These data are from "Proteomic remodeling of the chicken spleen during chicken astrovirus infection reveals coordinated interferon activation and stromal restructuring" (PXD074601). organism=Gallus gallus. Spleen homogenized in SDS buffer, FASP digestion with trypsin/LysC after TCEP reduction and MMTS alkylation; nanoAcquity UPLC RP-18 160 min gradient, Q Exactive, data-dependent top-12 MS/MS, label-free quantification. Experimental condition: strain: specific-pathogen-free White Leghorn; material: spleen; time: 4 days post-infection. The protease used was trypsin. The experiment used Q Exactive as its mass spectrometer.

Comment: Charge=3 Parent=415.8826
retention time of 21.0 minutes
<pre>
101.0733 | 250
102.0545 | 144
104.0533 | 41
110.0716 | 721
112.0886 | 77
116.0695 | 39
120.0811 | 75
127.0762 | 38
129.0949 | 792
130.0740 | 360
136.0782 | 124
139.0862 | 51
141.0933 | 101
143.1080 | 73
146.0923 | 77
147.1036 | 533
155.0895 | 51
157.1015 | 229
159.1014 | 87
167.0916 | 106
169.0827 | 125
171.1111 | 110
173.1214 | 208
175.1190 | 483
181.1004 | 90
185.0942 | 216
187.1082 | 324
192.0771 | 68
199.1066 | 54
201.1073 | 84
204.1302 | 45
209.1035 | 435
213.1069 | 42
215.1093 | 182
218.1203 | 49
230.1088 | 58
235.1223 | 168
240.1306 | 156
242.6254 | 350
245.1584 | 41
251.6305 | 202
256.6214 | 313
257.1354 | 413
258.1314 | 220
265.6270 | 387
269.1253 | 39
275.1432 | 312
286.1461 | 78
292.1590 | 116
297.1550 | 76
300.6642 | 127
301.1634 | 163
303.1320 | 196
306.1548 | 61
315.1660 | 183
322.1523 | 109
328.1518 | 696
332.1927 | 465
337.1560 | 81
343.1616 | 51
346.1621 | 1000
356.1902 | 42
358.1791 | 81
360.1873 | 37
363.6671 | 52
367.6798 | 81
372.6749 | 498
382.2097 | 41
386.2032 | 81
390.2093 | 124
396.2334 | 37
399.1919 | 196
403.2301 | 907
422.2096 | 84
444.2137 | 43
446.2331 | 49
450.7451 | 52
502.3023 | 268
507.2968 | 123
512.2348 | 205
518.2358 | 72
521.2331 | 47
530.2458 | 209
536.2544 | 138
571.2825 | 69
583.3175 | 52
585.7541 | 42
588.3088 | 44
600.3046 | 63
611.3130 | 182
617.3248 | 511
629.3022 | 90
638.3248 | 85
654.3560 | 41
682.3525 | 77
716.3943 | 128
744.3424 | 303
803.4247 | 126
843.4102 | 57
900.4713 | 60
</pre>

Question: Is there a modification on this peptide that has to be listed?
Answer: Nope.

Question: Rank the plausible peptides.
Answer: AHHPSVDVAGQK (almost certain, 99%)

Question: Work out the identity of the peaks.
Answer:
* 332.1927 = y3 +GQK
* 403.2301 = y4 +A
* 502.3023 = y5 +V
* 617.3248 = y6 +D
* 716.3943 = y7 +V
* 803.4247 = y8 +S
* 900.4713 = y9 +P
* 450.7451 = y9^2
* 209.1035 = b2 +AH
* 346.1621 = b3 +H
* 530.2458 = b5 +PS
* 265.6270 = b5^2
* 744.3424 = b7 +VD
* 372.6749 = b7^2
* 843.4102 = b8 +V
* 422.2096 = b8^2
* 386.2032 = y4-NH3
* 600.3046 = y6-NH3
* 328.1518 = b3-H2O
* 213.1069 = b4-H2O^2
* 512.2348 = b5-H2O
* 256.6214 = b5-H2O^2
* 306.1548 = b6-H2O^2
* 363.6671 = b7-H2O^2
* 171.1111 = int VA
* 185.0942 = int PS
* 187.1082 = int SV
* 322.1523 = int HPS
* 343.1616 = int DVAG
* 356.1902 = int VAGQ
* 110.0716 = imm(H)

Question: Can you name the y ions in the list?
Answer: y3, y4, y5, y6, y7, y8 and y9.